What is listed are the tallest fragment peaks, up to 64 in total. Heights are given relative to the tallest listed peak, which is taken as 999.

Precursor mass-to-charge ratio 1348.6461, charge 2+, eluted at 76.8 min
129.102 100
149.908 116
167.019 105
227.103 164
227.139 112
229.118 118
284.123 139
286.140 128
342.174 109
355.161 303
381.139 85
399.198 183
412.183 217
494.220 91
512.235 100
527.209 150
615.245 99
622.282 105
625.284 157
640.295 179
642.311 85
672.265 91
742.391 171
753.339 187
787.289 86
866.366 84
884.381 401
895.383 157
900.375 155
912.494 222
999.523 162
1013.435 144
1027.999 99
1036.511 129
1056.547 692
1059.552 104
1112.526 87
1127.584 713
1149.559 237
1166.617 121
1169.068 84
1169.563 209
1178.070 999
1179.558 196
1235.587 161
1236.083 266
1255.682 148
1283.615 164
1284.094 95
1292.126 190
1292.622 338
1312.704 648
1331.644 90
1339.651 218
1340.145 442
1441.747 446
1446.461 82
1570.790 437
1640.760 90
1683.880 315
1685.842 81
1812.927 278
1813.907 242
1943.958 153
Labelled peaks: 742.391: y(5) | 912.494: y(7) | 999.523: y(8) | 1056.547: y(9) | 1127.584: y(10) | 1255.682: y(11) | 1312.704: y(12) | 1441.747: y(13) | 1570.790: y(14) | 1683.880: y(15) | 1812.927: y(16) | 1943.958: y(17) | 1036.511: y(18)^2+ | 1149.559: y(20)^2+ | 1178.070: y(21)^2+ | 1235.587: y(22)^2+ | 1292.126: y(23)^2+ | 227.139: b(2) | 625.284: b(6) | 753.339: b(7) | 884.381: b(8) | 1013.435: b(9) | 1640.760: b(15) | 1027.999: y(18)-NH3^2+ | 1169.068: y(21)-H2O^2+ | 1169.563: y(21)-NH3^2+ | 1283.615: y(23)-NH3^2+ | 866.366: b(8)-H2O | 1339.651: precursor-H2O^2+ | 1340.145: precursor-NH3^2+ | 227.103: int. PE | 229.118: int. LD | 284.123: int. GPE | 286.140: int. LDG | 355.161: int. PEQ | 412.183: int. GPEQ | 615.245: int. PEQME | 1236.083: y(22)^2+ isotope | 1292.622: y(23)^2+ isotope
Likeliest peptide: (+42.01)-ALDGPEQMELEEGKAGSGLRQYYL - firm
Modified residues: acetylation on the N-terminus; Molecular formula: C117H182N30O41S; Calculated monoisotopic mass: 2695.2799 Da; Backbone bonds with an ion: 17 of 23; Protein: 26S proteasome regulatory subunit 8 (PSMC5, P62195); Precursor neutral mass: 2695.278 Da; Order taken from the database: P5-E6, G18-L19, R20-L24

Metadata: Organisms in this study: Escherichia coli and Homo sapiens. Experimental condition: strain: A549; material: cells. Prep note: protease digestion skipped. Data were collected with HCD fragmentation on Orbitrap Exploris 480.